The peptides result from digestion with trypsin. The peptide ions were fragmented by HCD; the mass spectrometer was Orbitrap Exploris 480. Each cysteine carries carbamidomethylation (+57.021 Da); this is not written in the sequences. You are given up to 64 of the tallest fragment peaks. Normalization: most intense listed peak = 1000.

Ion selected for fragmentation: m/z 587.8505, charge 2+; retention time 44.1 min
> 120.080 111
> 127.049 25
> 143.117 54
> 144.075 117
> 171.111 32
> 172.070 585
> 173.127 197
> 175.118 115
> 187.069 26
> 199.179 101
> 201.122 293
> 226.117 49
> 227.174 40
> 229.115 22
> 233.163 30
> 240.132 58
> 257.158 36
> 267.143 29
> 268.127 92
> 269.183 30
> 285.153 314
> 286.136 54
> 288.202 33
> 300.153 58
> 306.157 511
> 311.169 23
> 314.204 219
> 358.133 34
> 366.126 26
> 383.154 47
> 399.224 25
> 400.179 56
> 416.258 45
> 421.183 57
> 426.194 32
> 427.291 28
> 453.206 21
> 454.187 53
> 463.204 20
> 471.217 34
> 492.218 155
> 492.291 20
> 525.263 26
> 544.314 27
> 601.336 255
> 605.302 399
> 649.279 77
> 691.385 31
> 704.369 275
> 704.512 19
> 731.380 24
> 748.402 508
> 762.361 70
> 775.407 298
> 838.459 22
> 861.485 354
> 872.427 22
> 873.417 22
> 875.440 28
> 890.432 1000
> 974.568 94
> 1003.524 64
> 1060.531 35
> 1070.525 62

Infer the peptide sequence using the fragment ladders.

Precursor record: m/z 587.8505 | charge 2+ | neutral mass 1173.686 Da.

The y series is read from the C-terminus and starts from water plus a proton (19.018):
y1 175.118: +156.100 = R
y2 288.202: +113.084 = L/I
y ion 416.258: +128.056 = a gap that could be Q, or A + G
y ion 544.314: +128.056 = Q
y ion 601.336: +57.022 = G
y ion 748.402: +147.066 = F
y ion 861.485: +113.083 = L/I
y ion 974.568: +113.083 = L/I
From the final y ion to the whole peptide (MH+): 200.13 = a gap that could be L/I + S, or T + V

b ladder, read from the N-terminal end, beginning with a proton (1.007):
b2 201.122: +200.115 = a gap that could be L/I + S, or T + V
b3 314.204: +113.082 = L/I
b4 427.291: +113.087 = L/I

From these steps alone: [200.115 Da]LLFGQ[128.056 Da]LR. Any L could be I.

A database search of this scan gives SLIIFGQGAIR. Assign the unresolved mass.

SL accounts for the 200.115 gap (calc. 200.116).
GA accounts for the 128.056 gap (calc. 128.059).
The peptide's calculated mass is 1173.687 Da.

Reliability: 99%
Assignments: 120.080: Imm-F, 173.127: a2, 175.118: y1, 201.122: b2, 288.202: y2, 314.204: b3, 416.258: y4, 427.291: b4, 544.314: y5, 601.336: y6, 731.380: y7-NH3, 748.402: y7, 861.485: y8, 974.568: y9